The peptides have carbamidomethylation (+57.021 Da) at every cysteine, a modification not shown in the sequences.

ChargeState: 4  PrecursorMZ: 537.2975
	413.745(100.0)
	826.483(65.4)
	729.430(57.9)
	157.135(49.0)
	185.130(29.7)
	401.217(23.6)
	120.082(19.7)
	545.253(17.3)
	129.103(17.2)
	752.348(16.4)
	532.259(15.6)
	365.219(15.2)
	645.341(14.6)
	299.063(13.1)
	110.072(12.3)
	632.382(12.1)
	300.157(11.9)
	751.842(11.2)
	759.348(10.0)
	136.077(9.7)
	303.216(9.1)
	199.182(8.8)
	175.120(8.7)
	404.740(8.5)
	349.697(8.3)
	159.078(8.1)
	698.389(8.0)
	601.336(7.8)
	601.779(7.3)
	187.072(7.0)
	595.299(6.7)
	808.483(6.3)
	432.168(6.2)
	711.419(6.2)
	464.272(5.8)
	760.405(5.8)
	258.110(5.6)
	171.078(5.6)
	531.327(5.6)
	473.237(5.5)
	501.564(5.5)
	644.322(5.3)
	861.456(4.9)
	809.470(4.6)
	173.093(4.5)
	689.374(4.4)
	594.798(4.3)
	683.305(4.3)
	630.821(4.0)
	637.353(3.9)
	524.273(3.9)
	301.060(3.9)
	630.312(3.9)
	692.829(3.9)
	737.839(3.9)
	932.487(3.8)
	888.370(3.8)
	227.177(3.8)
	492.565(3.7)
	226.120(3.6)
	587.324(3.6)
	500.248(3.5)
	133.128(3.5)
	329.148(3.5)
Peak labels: 303.216 -> y2 +RK | 531.327 -> y4 +LD | 632.382 -> y5 +T | 729.430 -> y6 +P | 365.219 -> y6++ | 826.483 -> y7 +P | 413.745 -> y7++ | 464.272 -> y8++ +T | 185.130 -> b2 +LA | 300.157 -> b3 +D | 760.405 -> b7 | 129.103 -> y1-H2O | 401.217 -> y3-NH3 | 711.419 -> y6-H2O | 404.740 -> y7-H2O++ | 500.248 -> b5-H2O | 157.135 -> a2 | 159.078 -> int. AS | 173.093 -> int. TA | 187.072 -> int. AD | 258.110 -> int. ADA | 524.273 -> int. PPTLD | 120.082 -> immonium F
Call: LADAFNKLTASSTPPTLDRK
Estimated confidence: very high
PTMs: none; Formula: C94H156N26O31; Mass error: +8.3 ppm; Matched intensity: 62%; Source protein: Exportin-4 (XPO4, Q9C0E2)

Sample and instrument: In terms of species, the sample is from Homo sapiens. Sample details: extract: whole proteome; method: triplex SILAC (light/medium/heavy), basic reversed-phase fractionation, Q Exactive; silac mix: light DMSO, medium lenalidomide 1 uM, heavy lenalidomide 10 uM; fraction: 22. Proteins were digested with trypsin. The fragmentation method was HCD.